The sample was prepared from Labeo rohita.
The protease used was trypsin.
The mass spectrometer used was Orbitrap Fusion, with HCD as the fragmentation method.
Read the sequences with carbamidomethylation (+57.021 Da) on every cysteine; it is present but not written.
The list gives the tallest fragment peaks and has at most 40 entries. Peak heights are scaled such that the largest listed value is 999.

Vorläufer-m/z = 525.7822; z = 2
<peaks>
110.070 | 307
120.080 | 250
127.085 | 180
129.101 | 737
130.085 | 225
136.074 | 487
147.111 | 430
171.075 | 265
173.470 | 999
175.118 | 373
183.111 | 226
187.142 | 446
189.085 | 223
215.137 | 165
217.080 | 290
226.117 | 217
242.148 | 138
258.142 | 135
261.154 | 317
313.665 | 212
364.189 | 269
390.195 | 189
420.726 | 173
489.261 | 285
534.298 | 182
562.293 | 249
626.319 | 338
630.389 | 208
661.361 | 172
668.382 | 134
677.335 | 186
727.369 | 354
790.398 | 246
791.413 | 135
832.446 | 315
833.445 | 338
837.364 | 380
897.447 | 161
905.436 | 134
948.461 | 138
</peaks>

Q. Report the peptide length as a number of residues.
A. A total of 9 residues.

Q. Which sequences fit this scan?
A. [Gln->pyro-Glu]-QVITHVENK
Probability correct: 99%

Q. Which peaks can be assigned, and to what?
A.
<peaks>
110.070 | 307 imm(H)
120.080 | 250 unassigned
127.085 | 180 unassigned
129.101 | 737 y(1)-H2O
130.085 | 225 y(1)-NH3
136.074 | 487 unassigned
147.111 | 430 y(1)
171.075 | 265 unassigned
173.470 | 999 unassigned
175.118 | 373 unassigned
183.111 | 226 a(2)
187.142 | 446 unassigned
189.085 | 223 unassigned
215.137 | 165 unassigned
217.080 | 290 unassigned
226.117 | 217 unassigned
242.148 | 138 unassigned
258.142 | 135 unassigned
261.154 | 317 y(2)
313.665 | 212 y(5)²⁺
364.189 | 269 y(6)²⁺
390.195 | 189 y(3)
420.726 | 173 y(7)²⁺
489.261 | 285 y(4)
534.298 | 182 a(5)
562.293 | 249 b(5)
626.319 | 338 y(5)
630.389 | 208 unassigned
661.361 | 172 b(6)
668.382 | 134 unassigned
677.335 | 186 unassigned
727.369 | 354 y(6)
790.398 | 246 b(7)
791.413 | 135 unassigned
832.446 | 315 unassigned
833.445 | 338 unassigned
837.364 | 380 unassigned
897.447 | 161 unassigned
905.436 | 134 unassigned
948.461 | 138 unassigned
</peaks>